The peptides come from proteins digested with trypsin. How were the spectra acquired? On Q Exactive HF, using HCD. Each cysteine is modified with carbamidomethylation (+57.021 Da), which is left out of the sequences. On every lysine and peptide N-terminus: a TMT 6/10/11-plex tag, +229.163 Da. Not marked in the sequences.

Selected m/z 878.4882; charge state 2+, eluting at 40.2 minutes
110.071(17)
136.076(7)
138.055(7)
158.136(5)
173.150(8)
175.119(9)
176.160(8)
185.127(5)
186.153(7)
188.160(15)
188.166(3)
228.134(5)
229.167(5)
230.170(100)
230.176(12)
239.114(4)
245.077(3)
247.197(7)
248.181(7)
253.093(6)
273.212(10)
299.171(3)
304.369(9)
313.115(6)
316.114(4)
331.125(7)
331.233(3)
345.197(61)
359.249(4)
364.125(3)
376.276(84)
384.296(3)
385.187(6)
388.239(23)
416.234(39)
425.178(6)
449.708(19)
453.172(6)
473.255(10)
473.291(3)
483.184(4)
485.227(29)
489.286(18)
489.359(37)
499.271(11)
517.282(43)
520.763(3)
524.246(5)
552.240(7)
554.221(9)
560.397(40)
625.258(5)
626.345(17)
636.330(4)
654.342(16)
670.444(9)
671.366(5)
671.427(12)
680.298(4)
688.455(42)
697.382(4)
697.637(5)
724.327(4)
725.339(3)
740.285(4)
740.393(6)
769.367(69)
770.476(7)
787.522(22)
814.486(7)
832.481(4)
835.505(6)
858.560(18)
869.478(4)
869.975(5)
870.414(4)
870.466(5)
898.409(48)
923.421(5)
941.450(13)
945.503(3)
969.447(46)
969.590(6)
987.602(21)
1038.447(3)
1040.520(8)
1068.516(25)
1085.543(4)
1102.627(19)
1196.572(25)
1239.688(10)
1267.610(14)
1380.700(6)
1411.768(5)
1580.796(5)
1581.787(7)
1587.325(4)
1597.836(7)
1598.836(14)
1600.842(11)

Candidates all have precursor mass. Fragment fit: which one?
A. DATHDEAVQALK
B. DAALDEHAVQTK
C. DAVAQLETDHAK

A, that is, DATHDEAVQALK. Matched b and y ions stand at 23 for A, 5 for B and 5 for C.

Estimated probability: 99%
Fragment matches: y1 +K = 376.276; y2 +L = 489.359; y3 +A = 560.397; y4 +Q = 688.455; y5 +V = 787.522; y6 +A = 858.560; y7 +E = 987.602; y8 +D = 1102.627; y9 +H = 1239.688; y11 +AT = 1411.768; b1 +D = 345.197; b2 +A = 416.234; b3 +T = 517.282; b4 +H = 654.342; b5 +D = 769.367; b6 +E = 898.409; b6++ = 449.708; b7 +A = 969.447; b7++ = 485.227; b8 +V = 1068.516; b9 +Q = 1196.572; b10 +A = 1267.610; b11 +L = 1380.700; y1-NH3 = 359.249; y4-H2O = 670.444; y4-NH3 = 671.427; y7-H2O = 969.590; y11-H2O++ = 697.382; b3-H2O = 499.271; b4-H2O = 636.330; a2 = 388.239; a3 = 489.286; a4 = 626.345; a6 = 870.414; a7 = 941.450; a8 = 1040.520; p-H2O++ = 869.478; p-NH3++ = 869.975; internal-AL = 185.127; internal-VQ = 228.134; internal-TH = 239.114; internal-DE = 245.077; internal-HD = 253.093; internal-AVQ = 299.171; internal-DEA = 316.114; internal-ATHD = 425.178; internal-HDEA = 453.172; internal-THDE = 483.184; H immonium = 110.071; whole tag = 230.170